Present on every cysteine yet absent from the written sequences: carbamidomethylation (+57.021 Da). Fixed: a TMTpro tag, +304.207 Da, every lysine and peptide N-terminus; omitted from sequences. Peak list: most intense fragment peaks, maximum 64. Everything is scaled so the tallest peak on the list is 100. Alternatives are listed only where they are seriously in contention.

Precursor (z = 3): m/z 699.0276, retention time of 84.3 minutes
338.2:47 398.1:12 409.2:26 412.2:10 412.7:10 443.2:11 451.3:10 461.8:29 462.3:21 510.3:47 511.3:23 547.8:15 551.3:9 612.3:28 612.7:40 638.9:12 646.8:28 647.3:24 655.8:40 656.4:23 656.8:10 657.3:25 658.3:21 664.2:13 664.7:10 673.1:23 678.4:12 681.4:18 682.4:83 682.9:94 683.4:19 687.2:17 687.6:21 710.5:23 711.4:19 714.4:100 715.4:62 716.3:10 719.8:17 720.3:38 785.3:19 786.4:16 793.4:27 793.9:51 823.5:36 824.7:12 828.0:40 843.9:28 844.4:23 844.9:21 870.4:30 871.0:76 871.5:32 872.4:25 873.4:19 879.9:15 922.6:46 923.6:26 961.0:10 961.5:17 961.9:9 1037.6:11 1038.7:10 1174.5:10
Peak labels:
338.2,y2+
409.2,y3+
510.3,y4+
612.7,b8++
646.8,b9-H2O++
655.8,b9++
657.3,y5+
682.4,a3+
710.5,b3+
714.4,y6+
720.3,b11++
785.3,y7+
793.9,b12++
823.5,b4+
843.9,b13++
879.9,b14++
922.6,b5+
923.6,b5+ M+1
961.0,b15++
1037.6,b6+
Interpretation: YEILVDGESAGFTAYR
ID confidence: almost certain, 99%
Modifications: only the fixed ones
Elemental formula: C89[13C]7H144N20[15N]2O30
Matched intensity: 43%
Backbone bonds with an ion: 12 of 15
From protein: N-acetyltransferase domain-containing protein (KY5_0042c, A0A291Q0C0)
Taxon: Streptomyces formicae
Observed mass: 2094.061 Da
Residues the ladder does not order: Y1-I3, G7-E8

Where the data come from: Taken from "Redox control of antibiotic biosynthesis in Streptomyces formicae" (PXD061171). Organism of origin: Streptomyces formicae. Experimental condition: material: whole-cell biomass; medium: SFM agar; time: 5 days growth. The protein sample was treated with trypsin for digestion. Setup: Orbitrap Eclipse, CID. Fragment m/z values are accurate only to about 0.5.